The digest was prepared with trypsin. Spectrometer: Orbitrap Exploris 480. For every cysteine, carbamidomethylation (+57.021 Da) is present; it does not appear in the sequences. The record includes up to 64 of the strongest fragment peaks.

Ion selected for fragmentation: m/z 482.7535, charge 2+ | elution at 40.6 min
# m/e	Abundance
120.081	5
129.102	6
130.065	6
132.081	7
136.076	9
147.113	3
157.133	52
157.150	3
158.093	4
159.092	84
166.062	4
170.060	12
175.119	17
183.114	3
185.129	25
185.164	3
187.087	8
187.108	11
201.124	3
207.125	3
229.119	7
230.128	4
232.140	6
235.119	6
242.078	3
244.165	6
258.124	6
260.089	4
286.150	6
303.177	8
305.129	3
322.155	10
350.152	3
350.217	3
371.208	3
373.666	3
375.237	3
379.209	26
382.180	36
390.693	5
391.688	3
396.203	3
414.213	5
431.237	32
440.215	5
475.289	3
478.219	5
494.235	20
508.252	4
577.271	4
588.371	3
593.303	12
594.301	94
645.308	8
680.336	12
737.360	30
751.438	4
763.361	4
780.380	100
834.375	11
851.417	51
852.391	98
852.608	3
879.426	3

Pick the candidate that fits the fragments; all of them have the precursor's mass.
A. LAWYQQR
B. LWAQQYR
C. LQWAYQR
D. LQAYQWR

A

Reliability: very strong
Peak assignments: 136.076 -> imm Y | 157.133 -> a2 | 158.093 -> y1-NH3 | 159.092 -> imm W | 175.119 -> y1 | 185.129 -> b2 | 230.128 -> internal AW-CO | 258.124 -> internal AW | 286.150 -> y2-NH3 | 303.177 -> y2 | 322.155 -> internal WY-CO | 350.152 -> internal WY | 371.208 -> b3 | 382.180 -> y5-NH3(2+) | 390.693 -> y5(2+) | 414.213 -> y3-NH3 | 431.237 -> y3 | 577.271 -> y4-NH3 | 594.301 -> y4 | 645.308 -> b5-NH3 | 780.380 -> y5 | 851.417 -> y6
Likely also present: LDGSVDFGR, charge 2, m/z 483.24; its peaks: 229.119 -> b2 | 232.140 -> y2 | 379.209 -> y3 | 494.235 -> y4 | 593.303 -> y5 | 680.336 -> y6 | 737.360 -> y7 | 852.391 -> y8